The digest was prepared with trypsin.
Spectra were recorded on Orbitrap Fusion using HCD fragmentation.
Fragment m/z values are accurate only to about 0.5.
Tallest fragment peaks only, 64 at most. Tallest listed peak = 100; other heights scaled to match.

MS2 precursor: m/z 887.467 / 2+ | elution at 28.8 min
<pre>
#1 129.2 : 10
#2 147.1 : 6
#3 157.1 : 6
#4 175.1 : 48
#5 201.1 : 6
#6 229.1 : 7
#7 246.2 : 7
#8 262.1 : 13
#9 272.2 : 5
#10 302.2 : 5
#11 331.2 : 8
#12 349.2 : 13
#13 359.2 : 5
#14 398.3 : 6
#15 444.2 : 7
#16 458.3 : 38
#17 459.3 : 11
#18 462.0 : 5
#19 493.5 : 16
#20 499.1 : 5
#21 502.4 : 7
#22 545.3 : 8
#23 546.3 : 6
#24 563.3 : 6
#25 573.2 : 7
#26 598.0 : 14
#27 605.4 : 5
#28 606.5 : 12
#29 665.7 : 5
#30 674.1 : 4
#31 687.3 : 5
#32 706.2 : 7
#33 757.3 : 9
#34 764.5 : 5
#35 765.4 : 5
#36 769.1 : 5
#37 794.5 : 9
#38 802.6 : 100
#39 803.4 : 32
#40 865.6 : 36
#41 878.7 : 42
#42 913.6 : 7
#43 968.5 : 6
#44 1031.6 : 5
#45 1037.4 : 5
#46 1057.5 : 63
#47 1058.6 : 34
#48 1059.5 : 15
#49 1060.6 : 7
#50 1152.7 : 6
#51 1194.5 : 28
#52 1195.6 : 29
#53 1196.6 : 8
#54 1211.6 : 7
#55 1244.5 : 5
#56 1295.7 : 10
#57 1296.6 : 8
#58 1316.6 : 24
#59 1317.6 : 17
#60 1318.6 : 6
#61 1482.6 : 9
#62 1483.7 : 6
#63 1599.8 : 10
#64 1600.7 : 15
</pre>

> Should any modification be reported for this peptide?
No modifications to list.

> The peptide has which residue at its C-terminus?
R = arginine.

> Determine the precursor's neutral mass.
The calculation (m/z − 1.00728) × 2 returns 1772.919 Da.

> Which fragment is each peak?
ion	m/z
y1 +R	175.1
y2 +A	246.2
y3 +I	359.2
y4 +V	458.3
y5 +D	573.2
y8 2+ +QQR	493.5
y10 +PE	1211.6
y10 2+	606.5
y13 2+ +SLT	757.3
b2 +FN	262.1
b3 +S	349.2
b5 +LT	563.3
b11	1316.6
b14 +VIA	1599.8
y1-H2O	157.1
y2-NH3	229.1
y8-NH3	968.5
y10-NH3	1194.5
y11-NH3	1295.7
b3-H2O	331.2
b4-H2O	444.2
b5-H2O	545.3
precursor-H2O 2+	878.7
y4 iso1	459.3
y11-NH3 iso1	1296.6
b11 iso1	1317.6

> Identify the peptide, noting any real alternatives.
{"FNSLTPEQQRDVIAR": "very high"}

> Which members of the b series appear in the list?
b2, b3, b5, b11 and b14.

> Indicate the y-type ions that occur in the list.
y1, y2, y3, y4, y5, y8, y10 and y13.